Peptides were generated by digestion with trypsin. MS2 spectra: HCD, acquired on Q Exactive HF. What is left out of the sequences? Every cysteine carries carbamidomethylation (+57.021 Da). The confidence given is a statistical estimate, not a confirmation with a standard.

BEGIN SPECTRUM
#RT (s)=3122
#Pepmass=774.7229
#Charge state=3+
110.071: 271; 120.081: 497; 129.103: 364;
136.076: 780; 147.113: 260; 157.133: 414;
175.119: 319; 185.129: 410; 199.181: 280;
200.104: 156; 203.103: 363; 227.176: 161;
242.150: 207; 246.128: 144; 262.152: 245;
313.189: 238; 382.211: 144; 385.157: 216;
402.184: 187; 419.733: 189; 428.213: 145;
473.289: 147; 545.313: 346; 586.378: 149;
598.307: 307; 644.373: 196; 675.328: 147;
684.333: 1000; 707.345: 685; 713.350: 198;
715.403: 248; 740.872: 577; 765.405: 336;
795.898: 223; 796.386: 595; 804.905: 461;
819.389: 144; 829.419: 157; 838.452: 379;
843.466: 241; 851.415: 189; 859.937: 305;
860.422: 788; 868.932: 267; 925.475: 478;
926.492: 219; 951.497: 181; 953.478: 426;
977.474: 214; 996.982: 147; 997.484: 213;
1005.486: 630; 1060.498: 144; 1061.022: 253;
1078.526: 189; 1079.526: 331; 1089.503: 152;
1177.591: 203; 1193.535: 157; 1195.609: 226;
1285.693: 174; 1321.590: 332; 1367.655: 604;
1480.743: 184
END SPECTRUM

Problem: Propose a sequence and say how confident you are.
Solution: LAQCLQQIGDELDGHVELQR
Posterior probability: 99%

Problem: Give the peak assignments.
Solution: 110.071 (imm H), 157.133 (a2), 175.119 (y1), 185.129 (b2), 200.104 (AQ internal), 242.150 (LQ internal), 313.189 (b3), 382.211 (y6-H2O^2), 402.184 (QCL internal), 419.733 (y7^2), 598.307 (y10^2), 644.373 (y5), 675.328 (y12-H2O^2), 684.333 (y12^2), 713.350 (y18^3), 740.872 (y13^2), 795.898 (y14-H2O^2), 796.386 (y14-NH3^2), 804.905 (y14^2), 838.452 (y7), 859.937 (y15-H2O^2), 860.422 (y15-NH3^2), 868.932 (y15^2), 925.475 (y16^2), 953.478 (y8), 996.982 (y17-NH3^2), 997.484 (y17-NH3^2+i), 1005.486 (y17^2), 1177.591 (y10-H2O), 1195.609 (y10), 1367.655 (y12), 1480.743 (y13)